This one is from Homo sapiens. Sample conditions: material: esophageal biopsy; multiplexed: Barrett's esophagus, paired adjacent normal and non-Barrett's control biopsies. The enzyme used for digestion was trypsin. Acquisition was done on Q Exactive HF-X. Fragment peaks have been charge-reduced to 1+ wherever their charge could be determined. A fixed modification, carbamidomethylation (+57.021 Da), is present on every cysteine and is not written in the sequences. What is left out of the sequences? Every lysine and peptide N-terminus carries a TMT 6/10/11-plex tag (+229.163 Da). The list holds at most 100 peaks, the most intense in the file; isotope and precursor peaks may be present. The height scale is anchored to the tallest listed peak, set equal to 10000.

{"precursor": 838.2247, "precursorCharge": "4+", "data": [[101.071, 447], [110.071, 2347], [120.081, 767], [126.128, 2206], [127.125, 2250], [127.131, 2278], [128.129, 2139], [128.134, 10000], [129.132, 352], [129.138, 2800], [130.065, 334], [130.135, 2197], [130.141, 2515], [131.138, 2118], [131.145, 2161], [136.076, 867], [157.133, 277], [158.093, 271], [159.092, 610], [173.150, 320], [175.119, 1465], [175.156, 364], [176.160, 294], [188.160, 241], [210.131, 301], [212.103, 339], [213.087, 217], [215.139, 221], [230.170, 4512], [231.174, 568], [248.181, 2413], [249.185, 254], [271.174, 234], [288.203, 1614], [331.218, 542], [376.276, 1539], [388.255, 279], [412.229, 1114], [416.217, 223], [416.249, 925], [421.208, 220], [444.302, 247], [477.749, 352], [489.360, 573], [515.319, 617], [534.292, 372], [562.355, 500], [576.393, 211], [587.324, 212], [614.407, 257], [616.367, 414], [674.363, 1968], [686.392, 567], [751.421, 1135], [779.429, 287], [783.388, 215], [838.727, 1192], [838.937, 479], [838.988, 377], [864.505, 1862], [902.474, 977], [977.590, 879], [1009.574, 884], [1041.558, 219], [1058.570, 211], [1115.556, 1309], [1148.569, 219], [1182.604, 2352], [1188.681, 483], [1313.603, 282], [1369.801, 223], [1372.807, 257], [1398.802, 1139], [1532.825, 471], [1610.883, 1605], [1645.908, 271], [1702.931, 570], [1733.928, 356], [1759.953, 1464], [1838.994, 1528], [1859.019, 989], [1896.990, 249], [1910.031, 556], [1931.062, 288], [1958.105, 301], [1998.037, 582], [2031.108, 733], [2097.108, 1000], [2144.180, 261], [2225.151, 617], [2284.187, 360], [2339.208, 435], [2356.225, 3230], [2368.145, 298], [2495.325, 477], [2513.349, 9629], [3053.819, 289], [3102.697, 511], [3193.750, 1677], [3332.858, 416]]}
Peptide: TPPPELLQTLTAVGGIGQLTAAKEESGGR (very high)
Calculated monoisotopic mass: 3348.8659 Da
Explained intensity: 47%
Backbone bonds with an ion: 13 of 28
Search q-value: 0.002
Source protein: Huntingtin (HTT, P42858)
Location: 386-414
Species: Homo sapiens
Measured neutral mass: 3348.870 Da
Ions assigned: immonium Q (101.071), reporter ion (126.128), reporter ion (127.125), reporter ion (127.131), reporter ion (128.129), reporter ion (128.134), reporter ion (129.132), reporter ion (129.138), reporter ion (130.135), reporter ion (130.141), reporter ion (131.138), reporter ion (131.145), y(1)-NH3 (158.093), y(1) (175.119), cleaved tag (230.170), cleaved tag iso1 (231.174), b(1) (331.218), y(10)³⁺ (412.229), PPPE internal (421.208), PPPEL internal (534.292), y(16)³⁺ (587.324), b(5) (751.421), b(6) (864.505), b(7) (977.590), b(9)-H2O (1188.681), y(13) (1532.825), y(14) (1645.908), y(15) (1702.931), y(16) (1759.953), y(17) (1859.019), y(19) (2031.108), y(20) (2144.180)